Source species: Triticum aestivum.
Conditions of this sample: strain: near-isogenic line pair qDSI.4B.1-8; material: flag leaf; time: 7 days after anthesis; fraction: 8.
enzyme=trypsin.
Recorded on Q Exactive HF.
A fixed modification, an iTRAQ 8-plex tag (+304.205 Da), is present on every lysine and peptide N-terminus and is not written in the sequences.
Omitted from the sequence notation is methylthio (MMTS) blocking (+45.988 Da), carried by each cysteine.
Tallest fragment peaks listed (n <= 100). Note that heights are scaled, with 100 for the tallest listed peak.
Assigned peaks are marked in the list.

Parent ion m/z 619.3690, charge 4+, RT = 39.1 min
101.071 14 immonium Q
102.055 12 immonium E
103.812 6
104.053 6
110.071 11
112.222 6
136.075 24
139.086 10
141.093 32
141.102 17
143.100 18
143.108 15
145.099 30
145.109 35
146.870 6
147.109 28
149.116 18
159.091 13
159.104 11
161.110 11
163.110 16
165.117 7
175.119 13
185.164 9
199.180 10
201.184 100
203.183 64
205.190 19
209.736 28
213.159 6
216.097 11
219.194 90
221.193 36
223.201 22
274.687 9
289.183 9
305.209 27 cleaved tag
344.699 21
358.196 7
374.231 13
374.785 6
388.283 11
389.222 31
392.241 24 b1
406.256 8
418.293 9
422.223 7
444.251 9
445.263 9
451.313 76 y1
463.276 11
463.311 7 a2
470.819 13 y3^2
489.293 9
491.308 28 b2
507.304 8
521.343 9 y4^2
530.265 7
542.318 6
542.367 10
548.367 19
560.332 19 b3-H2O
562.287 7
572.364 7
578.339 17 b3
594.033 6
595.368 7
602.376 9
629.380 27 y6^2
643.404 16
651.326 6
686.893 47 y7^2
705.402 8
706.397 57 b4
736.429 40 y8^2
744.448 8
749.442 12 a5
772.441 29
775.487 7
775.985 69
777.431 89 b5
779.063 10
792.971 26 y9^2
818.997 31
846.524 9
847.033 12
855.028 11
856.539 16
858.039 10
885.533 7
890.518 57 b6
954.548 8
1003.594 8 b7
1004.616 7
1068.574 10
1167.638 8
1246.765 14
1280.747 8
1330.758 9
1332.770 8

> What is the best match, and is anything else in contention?
SVSQAIIVDSETGKK, firm